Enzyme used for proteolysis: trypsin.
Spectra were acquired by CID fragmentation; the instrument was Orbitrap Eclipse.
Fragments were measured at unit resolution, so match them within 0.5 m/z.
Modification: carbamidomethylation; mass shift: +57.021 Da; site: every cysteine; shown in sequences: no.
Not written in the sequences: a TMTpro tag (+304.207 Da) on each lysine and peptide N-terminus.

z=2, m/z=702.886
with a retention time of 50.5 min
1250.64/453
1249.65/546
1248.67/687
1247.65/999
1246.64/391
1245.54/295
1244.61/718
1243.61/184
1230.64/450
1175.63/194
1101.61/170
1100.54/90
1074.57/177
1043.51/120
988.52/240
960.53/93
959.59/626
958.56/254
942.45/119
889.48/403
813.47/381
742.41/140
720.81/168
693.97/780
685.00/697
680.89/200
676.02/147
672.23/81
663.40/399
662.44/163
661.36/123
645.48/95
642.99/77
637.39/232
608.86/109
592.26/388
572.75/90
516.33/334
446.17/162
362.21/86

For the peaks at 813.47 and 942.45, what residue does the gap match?
Peak-to-peak difference 128.98; matches glutamate (E), residue mass 129.04.

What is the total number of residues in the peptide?
10 amino acid residues.

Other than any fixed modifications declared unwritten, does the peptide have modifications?
No reportable modification.

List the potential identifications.
GTEAPEVIER
Estimated confidence: very strong, 99%

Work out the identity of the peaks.
516.33: y4, 742.41: y6, 813.47: y7, 942.45: y8, 1043.51: y9, 362.21: b1, 592.26: b3, 663.40: b4, 889.48: b6, 988.52: b7, 1101.61: b8, 1230.64: b9, 645.48: y5 or b4-H2O, 693.97: p-H2O^2

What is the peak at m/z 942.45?
At m/z 942.45 the ion is y8, which denotes the last 8 residues (EAPEVIER), charge 1+.